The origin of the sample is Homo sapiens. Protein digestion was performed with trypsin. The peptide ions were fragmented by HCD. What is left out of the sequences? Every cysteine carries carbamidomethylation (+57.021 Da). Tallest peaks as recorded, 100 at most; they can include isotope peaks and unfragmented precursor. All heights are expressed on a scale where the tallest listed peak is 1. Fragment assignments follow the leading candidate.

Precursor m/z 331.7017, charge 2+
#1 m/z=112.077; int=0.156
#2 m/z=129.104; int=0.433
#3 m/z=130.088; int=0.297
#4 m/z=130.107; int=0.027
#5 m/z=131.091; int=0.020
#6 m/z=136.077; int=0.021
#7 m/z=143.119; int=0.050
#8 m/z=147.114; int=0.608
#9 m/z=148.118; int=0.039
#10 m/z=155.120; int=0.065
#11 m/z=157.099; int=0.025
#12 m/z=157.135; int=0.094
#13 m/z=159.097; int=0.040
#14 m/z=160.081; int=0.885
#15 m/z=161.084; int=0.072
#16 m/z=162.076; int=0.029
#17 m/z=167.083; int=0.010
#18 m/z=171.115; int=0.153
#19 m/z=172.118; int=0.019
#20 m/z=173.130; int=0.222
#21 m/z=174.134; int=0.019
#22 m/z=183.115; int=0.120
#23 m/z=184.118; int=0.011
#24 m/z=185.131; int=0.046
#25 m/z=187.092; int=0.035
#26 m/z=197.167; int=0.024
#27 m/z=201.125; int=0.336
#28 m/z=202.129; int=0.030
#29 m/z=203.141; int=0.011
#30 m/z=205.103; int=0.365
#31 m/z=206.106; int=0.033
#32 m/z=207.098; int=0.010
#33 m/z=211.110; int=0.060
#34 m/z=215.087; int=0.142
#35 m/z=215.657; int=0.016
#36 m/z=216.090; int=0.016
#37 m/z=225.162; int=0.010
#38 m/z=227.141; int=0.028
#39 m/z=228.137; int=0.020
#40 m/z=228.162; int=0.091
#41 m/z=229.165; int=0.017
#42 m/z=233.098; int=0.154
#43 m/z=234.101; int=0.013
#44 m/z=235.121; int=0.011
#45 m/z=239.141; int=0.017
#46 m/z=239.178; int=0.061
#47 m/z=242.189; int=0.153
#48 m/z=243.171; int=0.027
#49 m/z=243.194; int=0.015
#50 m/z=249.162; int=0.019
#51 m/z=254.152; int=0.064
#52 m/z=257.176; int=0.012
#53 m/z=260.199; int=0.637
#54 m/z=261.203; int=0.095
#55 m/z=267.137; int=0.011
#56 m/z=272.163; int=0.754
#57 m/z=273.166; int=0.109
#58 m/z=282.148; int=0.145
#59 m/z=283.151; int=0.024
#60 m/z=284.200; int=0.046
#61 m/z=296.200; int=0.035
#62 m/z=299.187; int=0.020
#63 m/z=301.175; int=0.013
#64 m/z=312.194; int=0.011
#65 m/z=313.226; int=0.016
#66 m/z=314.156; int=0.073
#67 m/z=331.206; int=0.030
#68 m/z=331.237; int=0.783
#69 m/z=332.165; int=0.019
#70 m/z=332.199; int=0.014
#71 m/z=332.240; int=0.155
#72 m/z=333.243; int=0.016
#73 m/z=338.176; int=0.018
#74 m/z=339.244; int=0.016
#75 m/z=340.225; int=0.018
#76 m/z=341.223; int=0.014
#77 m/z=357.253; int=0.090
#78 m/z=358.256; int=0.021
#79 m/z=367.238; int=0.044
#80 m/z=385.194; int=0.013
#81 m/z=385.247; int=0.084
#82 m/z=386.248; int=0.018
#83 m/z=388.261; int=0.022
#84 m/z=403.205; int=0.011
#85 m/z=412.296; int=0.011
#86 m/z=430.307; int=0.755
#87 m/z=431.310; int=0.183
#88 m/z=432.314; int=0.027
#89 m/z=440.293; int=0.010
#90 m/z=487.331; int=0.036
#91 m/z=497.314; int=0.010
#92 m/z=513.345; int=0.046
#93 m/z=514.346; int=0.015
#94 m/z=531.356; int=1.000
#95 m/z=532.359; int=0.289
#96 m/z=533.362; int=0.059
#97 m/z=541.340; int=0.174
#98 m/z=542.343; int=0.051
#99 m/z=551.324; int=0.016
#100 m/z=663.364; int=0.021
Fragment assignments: y1 +K at 147.114, y2 +L at 260.199, y4 +VA at 430.307, y4^2 at 215.657, y5 +T at 531.356, b2 +MT at 233.098, b4 +VA at 403.205, y1-H2O at 129.104, y1-NH3 at 130.088, y2-H2O at 242.189, y2-NH3 at 243.171, y3-H2O at 313.226, y4-H2O at 412.296, y5-H2O at 513.345, y5-H2O^2 at 257.176, b2-H2O at 215.087, b3-H2O at 314.156, b4-H2O at 385.194, a2 at 205.103, int VA-CO at 143.119, int AL-CO at 157.135, int VA at 171.115, int TV-CO at 173.130, int TV-H2O at 183.115, int AL at 185.131, int TV at 201.125, int TVA-H2O at 254.152, int TVA at 272.163, int VAL at 284.200, int TVAL at 385.247, y1-H2O+i at 130.107, y1-NH3+i at 131.091, y1+i at 148.118, int VA+i at 172.118, int TV-CO+i at 174.134, int TV-H2O+i at 184.118, int TV+i at 202.129, a2+i at 206.106, b2-H2O+i at 216.090, b2+i at 234.101, y2-H2O+i at 243.194, y2+i at 261.203, int TVA+i at 273.166, int TVAL+i at 386.248, y4+i at 431.310, y4+2i at 432.314, y5-H2O+i at 514.346, y5+i at 532.359, y5+2i at 533.362
Rank 1: MTVALK [90%]
PTMs: none | Elemental formula: C29H55N7O8S | Monoisotopic mass: 661.3833 Da | Error: +8.4 ppm | Intensity explained: 69% | Protein match: TBC1 domain family member 23 (TBC1D23, Q9NUY8) | Protein's organism: Homo sapiens